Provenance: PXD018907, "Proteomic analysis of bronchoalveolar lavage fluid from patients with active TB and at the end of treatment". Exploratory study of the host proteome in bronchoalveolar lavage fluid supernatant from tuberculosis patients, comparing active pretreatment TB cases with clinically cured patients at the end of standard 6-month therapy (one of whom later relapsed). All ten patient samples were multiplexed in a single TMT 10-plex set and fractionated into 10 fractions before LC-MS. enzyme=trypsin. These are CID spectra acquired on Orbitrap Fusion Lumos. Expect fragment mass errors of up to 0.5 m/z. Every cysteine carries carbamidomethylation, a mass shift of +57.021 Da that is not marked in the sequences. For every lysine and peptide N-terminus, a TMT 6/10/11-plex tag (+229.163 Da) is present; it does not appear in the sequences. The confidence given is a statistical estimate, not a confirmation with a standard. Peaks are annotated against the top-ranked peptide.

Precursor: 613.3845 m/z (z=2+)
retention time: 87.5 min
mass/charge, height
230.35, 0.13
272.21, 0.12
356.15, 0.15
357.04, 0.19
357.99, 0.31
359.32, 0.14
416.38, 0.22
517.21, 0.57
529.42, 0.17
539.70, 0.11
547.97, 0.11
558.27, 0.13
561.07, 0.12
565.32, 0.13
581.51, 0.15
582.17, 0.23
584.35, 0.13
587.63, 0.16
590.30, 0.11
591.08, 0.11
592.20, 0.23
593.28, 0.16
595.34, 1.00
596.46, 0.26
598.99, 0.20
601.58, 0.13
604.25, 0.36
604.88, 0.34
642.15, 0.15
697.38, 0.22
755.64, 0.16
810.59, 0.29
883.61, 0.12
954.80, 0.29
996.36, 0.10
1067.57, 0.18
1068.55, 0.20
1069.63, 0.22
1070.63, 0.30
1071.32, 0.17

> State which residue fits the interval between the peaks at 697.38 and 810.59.
Observed 113.21, residue mass 113.08, matched to leucine or isoleucine (L/I).

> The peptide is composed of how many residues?
The peptide is 8 residues long.

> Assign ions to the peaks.
y2 +PR (272.21), y5 +LQA (584.35), y6 +L (697.38), y7 +L (810.59), b1 +W (416.38), b2 +L (529.42), b4 +LL (755.64), b5 +Q (883.61), b6 +A (954.80), p-H2O²⁺ (604.25)

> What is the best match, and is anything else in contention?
{"WLLLQAPR": "99%"}

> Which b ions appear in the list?
b1, b2, b4, b5 and b6.

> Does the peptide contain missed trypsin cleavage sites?
None present.